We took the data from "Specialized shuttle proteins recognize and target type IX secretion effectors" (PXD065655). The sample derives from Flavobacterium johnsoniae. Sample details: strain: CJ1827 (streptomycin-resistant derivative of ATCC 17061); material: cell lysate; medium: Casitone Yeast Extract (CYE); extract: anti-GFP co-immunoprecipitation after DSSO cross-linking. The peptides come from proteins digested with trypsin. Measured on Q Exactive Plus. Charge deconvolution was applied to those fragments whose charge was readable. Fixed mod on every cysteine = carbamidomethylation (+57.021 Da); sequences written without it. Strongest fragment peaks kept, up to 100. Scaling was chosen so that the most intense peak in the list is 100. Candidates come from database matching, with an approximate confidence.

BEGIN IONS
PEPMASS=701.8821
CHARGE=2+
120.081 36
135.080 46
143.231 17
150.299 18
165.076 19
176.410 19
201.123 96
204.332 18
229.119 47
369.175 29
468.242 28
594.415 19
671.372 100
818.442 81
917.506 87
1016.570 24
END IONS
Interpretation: DIGTVVFPNAELK
Confidence: 0.90
PTMs: none; Elemental formula: C64H103N15O20; Calculated mass: 1401.7504 Da; Precursor mass error: -0.5 ppm; Share of listed intensity explained: 77%; Backbone bonds with an ion: 5 of 12; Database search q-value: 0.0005; Protein match: Cytidylate kinase (cmk, A5FG91)
Identified fragments:
| m/z | ion |
|---|---|
| 120.081 | imm(F) |
| 201.123 | a2 |
| 229.119 | b2 |
| 369.175 | b4-H2O |
| 468.242 | b5-H2O |
| 671.372 | y6 |
| 818.442 | y7 |
| 917.506 | y8 |
| 1016.570 | y9 |